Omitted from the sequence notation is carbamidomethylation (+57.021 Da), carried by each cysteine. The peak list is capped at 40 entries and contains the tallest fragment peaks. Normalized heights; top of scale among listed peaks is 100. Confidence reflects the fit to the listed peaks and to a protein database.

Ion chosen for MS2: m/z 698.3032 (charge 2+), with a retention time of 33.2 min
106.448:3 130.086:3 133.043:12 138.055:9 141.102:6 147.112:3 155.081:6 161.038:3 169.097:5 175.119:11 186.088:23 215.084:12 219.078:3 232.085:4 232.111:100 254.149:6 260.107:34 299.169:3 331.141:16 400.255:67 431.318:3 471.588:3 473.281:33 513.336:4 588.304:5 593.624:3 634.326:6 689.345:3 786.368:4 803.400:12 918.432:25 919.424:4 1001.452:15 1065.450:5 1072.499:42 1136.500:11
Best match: CVAM[Oxidation]DNTDGLQR
Certainty: 0.99
Other contenders: none
Chemical formula: C53H90N18O22S2; Monoisotopic mass: 1394.5918 Da; Intensity explained: 67%; Bond coverage: 8 of 11; Neutral mass: 1394.592 Da
Fragment matches: 133.04 a1, 175.12 y1, 219.08 int AM[Oxidation], 232.11 a2, 260.11 b2, 299.17 int GLQ, 331.14 b3, 473.28 y4, 588.30 y5, 689.35 y6, 786.37 y7-NH3, 803.40 y7, 918.43 y8, 919.42 y8 isotope, 1001.45 y9-CH4SO, 1065.45 y9, 1072.50 y10-CH4SO, 1136.50 y10

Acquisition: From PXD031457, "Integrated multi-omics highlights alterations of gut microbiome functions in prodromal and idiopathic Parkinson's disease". Digested with trypsin. Run on Q Exactive HF.